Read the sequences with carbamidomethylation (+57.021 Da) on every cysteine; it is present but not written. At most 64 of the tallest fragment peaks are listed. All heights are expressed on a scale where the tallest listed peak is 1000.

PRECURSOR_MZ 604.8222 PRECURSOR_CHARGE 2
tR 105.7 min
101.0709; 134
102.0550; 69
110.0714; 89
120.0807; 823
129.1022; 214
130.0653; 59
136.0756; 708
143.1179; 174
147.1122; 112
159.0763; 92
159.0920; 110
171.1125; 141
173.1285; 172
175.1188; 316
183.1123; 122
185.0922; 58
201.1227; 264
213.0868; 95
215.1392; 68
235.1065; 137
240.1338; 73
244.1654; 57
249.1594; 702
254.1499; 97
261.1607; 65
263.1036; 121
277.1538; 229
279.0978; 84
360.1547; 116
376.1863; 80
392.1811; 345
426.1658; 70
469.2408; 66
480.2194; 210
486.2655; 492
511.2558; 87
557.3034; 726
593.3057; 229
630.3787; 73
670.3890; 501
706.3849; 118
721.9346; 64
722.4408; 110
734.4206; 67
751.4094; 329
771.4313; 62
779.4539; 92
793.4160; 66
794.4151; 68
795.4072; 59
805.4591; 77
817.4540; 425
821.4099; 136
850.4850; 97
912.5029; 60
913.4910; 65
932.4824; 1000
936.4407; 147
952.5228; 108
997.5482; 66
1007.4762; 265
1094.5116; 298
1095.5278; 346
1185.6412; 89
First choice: LYDFLAPVDR 0.99
Chemical formula: C57H85N13O16
Theoretical neutral mass: 1207.6237 Da
Intensity explained: 55%
Backbone bonds with an ion: 6 of 9
Measured neutral mass: 1207.630 Da
Fragment annotation: 120.08 (immonium F); 136.08 (immonium Y); 175.12 (y1); 235.11 (internal DF-CO); 249.16 (a2); 261.16 (internal FL); 263.10 (internal DF); 277.15 (b2); 279.10 (internal YD); 376.19 (internal DFL); 392.18 (b3); 426.17 (internal YDF); 469.24 (y4-NH3); 486.27 (y4); 557.30 (y5); 670.39 (y6); 817.45 (y7); 932.48 (y8)

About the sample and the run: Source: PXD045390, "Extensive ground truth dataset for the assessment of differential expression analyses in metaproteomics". Protease used: trypsin. Spectra were recorded on Orbitrap Exploris 480 using HCD fragmentation.